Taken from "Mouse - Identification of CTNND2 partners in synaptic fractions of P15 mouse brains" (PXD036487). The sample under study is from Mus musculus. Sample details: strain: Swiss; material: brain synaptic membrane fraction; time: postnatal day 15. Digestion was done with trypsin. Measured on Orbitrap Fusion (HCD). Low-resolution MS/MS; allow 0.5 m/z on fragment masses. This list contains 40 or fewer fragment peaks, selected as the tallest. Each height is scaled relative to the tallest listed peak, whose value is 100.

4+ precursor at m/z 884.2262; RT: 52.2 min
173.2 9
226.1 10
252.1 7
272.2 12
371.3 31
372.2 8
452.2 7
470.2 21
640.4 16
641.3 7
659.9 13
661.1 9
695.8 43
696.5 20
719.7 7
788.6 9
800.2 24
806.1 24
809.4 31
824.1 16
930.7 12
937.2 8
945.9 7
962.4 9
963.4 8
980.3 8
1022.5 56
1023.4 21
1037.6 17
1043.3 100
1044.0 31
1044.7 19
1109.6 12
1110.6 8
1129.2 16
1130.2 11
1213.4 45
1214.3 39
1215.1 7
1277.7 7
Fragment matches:
659.9,y12++
788.6,y14++
824.1,y15++
930.7,y18++
1043.3,y20++
695.8,y20+++
719.7,y21+++
1129.2,y22++
1213.4,y24++
809.4,y24+++
1022.5,y30+++
173.2,b2
272.2,b3
371.3,b4
470.2,b5
1109.6,b11
1277.7,b13
980.3,b21++
452.2,b5-H2O
1110.6,b11 isotope
Interpretation: TAVVVPQSQAQPATAPQAAAAQEPGIQAPVRQQPK, probability 90%
Modifications: none
Molecular formula: C153H253N47O49
Calculated mass: 3532.8750 Da
Error: +0.2 ppm
Share of listed intensity explained: 61%
Bonds covered: 12 of 34
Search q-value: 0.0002
Source protein: AP2 associated kinase 1 (Aak1, A0A571BDM4)
Position in protein: 30-64
Measured neutral mass: 3532.876 Da
Residues whose order the peaks leave open: T1-A2, P6-Q11, P12-A13, P16-Q17, Q22-E23, P24-K35